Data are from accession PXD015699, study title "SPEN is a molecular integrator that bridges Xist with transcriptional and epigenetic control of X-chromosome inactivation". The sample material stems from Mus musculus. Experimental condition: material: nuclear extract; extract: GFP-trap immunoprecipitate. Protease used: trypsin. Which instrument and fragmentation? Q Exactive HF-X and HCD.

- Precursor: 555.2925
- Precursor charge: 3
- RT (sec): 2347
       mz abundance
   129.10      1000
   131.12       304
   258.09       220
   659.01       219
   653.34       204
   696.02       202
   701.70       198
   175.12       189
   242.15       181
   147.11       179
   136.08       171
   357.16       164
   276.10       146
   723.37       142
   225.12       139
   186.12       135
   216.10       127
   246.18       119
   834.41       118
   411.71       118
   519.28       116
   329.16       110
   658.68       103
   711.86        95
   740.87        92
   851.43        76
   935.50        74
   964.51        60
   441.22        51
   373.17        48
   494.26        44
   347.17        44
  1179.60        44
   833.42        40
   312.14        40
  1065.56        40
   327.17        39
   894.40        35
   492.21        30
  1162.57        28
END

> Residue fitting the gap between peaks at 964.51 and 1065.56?
That is a gap of 101.05, so it matches threonine (T) (residue mass 101.05).

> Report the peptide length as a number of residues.
It contains 15 residues.

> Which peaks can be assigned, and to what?
147.11 = y(1), 519.28 = y(4), 723.37 = y(6), 851.43 = y(7), 964.51 = y(8), 1065.56 = y(9), 1179.60 = y(10), 711.86 = y(13)++, 242.15 = b(2), 129.10 = y(1)-H2O, 373.17 = y(3)-H2O, 833.42 = y(7)-H2O, 834.41 = y(7)-NH3, 1162.57 = y(10)-NH3, 225.12 = b(2)-NH3

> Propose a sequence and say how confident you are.
LQSGVNTLQGFKEDK
P(correct): 0.99

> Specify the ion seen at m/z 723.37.
The peak at m/z 723.37 comes from y(6), that is, the last 6 residues (GFKEDK), charge 1+.